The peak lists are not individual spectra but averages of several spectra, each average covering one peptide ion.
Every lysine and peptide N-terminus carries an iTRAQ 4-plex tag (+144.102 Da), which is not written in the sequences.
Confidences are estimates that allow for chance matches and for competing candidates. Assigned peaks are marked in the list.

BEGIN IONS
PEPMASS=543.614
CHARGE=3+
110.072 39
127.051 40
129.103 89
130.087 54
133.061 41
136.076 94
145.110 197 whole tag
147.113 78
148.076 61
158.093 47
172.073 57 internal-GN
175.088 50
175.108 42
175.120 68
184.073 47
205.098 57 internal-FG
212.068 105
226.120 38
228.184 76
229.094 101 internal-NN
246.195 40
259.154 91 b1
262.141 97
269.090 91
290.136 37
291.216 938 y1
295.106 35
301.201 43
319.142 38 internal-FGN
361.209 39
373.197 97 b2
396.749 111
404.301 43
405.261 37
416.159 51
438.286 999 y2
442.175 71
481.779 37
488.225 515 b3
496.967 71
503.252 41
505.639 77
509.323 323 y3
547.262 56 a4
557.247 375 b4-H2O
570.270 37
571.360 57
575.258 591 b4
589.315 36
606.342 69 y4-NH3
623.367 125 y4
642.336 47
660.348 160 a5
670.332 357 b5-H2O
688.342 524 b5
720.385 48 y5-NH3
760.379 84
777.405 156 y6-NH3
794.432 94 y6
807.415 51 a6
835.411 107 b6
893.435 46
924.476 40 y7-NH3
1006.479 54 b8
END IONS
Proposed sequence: NNDSLFGNNAFK
Conf.: 99%
Matched intensity: 74%
Bonds covered: 10 of 11
Stretches of unproven order: G7-N8

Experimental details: Origin (species): Plasmodium falciparum. Peptides were fragmented with HCD.